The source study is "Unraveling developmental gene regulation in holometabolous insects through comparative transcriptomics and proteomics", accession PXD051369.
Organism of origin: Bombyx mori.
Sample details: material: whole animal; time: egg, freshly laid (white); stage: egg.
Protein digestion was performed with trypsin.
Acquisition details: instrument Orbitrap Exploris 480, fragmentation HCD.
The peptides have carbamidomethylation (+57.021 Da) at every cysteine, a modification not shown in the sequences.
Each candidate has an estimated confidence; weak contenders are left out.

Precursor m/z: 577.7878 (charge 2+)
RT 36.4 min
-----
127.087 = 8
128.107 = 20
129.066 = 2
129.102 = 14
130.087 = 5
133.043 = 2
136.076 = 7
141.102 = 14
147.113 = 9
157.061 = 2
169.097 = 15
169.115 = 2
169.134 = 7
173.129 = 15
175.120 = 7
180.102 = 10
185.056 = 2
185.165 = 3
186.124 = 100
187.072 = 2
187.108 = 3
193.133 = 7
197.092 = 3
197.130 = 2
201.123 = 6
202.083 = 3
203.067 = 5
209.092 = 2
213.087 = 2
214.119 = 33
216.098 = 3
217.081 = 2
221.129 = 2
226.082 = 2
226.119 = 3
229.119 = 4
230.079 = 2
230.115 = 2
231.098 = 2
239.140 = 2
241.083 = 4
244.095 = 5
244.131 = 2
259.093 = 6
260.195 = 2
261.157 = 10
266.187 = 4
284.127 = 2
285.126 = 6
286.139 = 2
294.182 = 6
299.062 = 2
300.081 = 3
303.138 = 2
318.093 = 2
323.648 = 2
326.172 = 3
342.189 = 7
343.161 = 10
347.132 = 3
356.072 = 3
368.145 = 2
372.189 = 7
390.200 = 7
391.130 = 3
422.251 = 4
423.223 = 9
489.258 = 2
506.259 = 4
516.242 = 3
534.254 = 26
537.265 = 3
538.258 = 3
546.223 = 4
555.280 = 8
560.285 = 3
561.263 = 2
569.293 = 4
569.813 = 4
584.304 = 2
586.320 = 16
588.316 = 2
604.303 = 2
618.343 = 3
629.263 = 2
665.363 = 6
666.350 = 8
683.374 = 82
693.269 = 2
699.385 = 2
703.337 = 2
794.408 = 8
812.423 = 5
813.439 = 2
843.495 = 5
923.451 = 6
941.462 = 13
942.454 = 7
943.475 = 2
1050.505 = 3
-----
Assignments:
147.113	y1 +K
261.157	y2 +N
390.200	y3 +E
586.320	y5 +PV
683.374	y6 +P
342.189	y6++
812.423	y7 +E
941.462	y8 +E
214.119	b2 +NV
343.161	b3 +E
129.102	y1-H2O
130.087	y1-NH3
244.131	y2-NH3
372.189	y3-H2O
569.293	y5-NH3
665.363	y6-H2O
666.350	y6-NH3
794.408	y7-H2O
923.451	y8-H2O
197.092	b2-NH3
186.124	a2
169.134	internal PV-CO
197.130	internal PV
201.123	internal VE-CO
216.098	internal EN-CO
226.082	internal EN-H2O
229.119	internal VE
231.098	internal EE-CO
241.083	internal EE-H2O
244.095	internal EN
259.093	internal EE
294.182	internal PPV
326.172	internal PVE
423.223	internal EPPV
537.265	internal PPVEN
Candidate: NVEEPPVENK
Assignment confidence: high
Modifications: none
Error: -0.4 ppm
Share of listed intensity explained: 60%
Bond coverage: 7 of 9
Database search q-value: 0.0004
Neutral mass: 1153.561 Da